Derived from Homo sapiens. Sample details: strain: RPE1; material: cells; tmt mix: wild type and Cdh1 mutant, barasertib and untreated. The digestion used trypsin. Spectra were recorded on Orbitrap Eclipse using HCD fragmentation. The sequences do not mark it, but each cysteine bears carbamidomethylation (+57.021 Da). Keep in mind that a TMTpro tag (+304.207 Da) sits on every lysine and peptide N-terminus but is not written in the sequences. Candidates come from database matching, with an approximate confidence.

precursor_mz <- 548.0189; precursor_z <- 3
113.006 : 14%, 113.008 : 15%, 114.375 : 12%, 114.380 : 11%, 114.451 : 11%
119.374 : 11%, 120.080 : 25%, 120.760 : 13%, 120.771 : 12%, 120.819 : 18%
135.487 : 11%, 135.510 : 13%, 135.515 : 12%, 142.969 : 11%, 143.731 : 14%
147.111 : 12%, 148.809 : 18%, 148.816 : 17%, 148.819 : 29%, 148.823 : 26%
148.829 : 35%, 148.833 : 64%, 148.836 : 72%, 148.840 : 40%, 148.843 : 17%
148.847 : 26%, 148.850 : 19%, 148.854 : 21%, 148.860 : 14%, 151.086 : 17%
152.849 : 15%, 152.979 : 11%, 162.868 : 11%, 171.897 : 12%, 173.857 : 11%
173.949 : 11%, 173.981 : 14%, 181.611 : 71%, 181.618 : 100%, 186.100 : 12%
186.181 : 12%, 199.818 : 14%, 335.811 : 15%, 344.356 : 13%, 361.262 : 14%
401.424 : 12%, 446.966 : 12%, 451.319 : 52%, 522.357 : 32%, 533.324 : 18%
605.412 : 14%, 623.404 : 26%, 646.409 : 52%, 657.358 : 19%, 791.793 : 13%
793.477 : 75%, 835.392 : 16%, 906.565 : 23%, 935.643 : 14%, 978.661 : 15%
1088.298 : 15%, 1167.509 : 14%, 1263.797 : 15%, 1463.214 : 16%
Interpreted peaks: y1 at 451.319 | y2 at 522.357 | y3 at 623.404 | b2 at 533.324 | b3 at 646.409 | b4 at 793.477 | b5 at 906.565 | imm(F) at 120.080
First choice: DLLFILTAK (0.99)
Molecular formula: C66[13C]14H134N12[15N]4O19
Calculated monoisotopic mass: 1641.0362 Da
Error: -0.8 ppm
Share of listed intensity explained: 21%
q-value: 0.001
Species: Homo sapiens
Measured neutral mass: 1641.035 Da